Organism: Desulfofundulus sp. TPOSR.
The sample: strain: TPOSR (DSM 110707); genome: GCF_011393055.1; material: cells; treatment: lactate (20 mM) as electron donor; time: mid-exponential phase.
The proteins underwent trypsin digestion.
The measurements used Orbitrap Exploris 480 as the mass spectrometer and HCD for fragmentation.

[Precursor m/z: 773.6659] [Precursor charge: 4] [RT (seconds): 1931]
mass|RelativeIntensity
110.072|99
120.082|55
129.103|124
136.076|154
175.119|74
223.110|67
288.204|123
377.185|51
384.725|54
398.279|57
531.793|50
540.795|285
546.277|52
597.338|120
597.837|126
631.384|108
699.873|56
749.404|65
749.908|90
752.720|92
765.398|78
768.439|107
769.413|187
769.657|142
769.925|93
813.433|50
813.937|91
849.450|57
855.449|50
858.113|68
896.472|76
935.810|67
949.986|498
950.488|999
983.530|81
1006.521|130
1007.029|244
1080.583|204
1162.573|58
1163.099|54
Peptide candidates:
  IMNRDWDRVVLVQASDIPSQHTLELR: 90%
Calculated monoisotopic mass: 3090.6033 Da
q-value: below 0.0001
From protein: SCP-2 sterol transfer family protein (SAMN02745219_02476, A0A1M6J0N6)
Location: 26-51
Identified fragments:
* 175.12 = y(1)
* 288.20 = y(2)
* 631.38 = y(5)
* 768.44 = y(6)
* 384.73 = y(6)^2
* 983.53 = y(8)
* 1080.58 = y(9)
* 540.80 = y(9)^2
* 597.34 = y(10)^2
* 699.87 = b(11)^2
* 749.40 = b(12)^2
* 813.43 = b(13)^2
* 949.99 = b(16)^2
* 1006.52 = b(17)^2
* 531.79 = y(9)-18^2
* 769.41 = prec-17^4
* 110.07 = immonium H
* 597.84 = y(10)^2 iso1
* 749.91 = b(12)^2 iso1
* 769.66 = prec-17^4 iso1
* 813.94 = b(13)^2 iso1
* 950.49 = b(16)^2 iso1
* 1007.03 = b(17)^2 iso1